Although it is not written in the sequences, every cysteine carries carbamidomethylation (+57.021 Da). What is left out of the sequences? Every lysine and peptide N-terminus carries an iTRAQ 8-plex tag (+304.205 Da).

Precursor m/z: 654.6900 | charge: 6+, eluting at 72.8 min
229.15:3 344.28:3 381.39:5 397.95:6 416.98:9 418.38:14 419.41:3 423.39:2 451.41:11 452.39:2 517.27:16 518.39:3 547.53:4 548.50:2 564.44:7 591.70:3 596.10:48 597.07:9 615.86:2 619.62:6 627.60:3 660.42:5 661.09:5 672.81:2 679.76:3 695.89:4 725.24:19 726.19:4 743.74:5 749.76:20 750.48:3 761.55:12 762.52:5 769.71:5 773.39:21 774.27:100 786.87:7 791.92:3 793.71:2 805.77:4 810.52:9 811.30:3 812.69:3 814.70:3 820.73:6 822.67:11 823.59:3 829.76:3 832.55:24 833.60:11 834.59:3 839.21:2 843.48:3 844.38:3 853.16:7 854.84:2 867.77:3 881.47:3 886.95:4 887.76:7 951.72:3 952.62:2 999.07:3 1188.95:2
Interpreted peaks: y1 +K 451.41; y2 +L 564.44; y7²⁺ 596.10; y9²⁺ +EE 725.24; y10²⁺ +V 774.27; y19³⁺ 810.52; b1 +I 418.38; b4 +VED 761.55; b5 +A 832.55; b5²⁺ 416.98; y4-H2O 822.67; b1+i 419.41; y1+i 452.39; b4+i 762.52; b5+i 833.60
Peptide: IVEDAPPIDLQAEAQHASGEVEEPPRYLLK
Match confidence: 99%
Modified residues: only the fixed ones; Elemental formula: C161[13C]14H280N44[15N]2O55; Error: +0.7 ppm; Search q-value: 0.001

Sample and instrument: Biological source: Rattus rattus. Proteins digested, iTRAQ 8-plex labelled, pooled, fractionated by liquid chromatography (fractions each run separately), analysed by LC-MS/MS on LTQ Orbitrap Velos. Digest: trypsin. The peptide ions were fragmented by CID; the mass spectrometer was LTQ Orbitrap Velos. Fragment m/z values are accurate only to about 0.5.